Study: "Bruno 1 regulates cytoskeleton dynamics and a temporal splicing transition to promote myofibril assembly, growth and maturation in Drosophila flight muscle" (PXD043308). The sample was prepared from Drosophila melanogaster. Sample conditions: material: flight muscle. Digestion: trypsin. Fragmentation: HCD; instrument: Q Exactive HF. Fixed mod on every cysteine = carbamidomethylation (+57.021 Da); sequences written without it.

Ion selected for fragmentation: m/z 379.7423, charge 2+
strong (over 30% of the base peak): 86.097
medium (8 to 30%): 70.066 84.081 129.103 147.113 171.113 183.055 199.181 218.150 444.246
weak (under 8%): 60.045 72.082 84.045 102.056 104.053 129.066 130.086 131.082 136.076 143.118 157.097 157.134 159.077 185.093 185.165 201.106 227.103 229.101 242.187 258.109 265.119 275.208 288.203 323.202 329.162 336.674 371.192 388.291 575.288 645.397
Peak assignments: 147.113 y1+ +K, 275.208 y2+ +K, 388.291 y3+ +L, 645.397 y6+ +GAE, 323.202 y6++, 171.113 b2+ +LG, 371.192 b4+ +AE, 129.103 y1-H2O+, 130.086 y1-NH3+, 143.118 a2+, 129.066 int. GA, 242.187 int. LK, 258.109 int. GAE, 84.045 imm E-H2O, 84.081 imm K-NH3, 86.097 imm L/I, 102.056 imm E
Match: LGAELKK (99%)
Elemental formula: C34H63N9O10
Error: +0.3 ppm
Share of listed intensity explained: 61%
Bonds covered: 5 of 6
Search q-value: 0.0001
Species: Drosophila melanogaster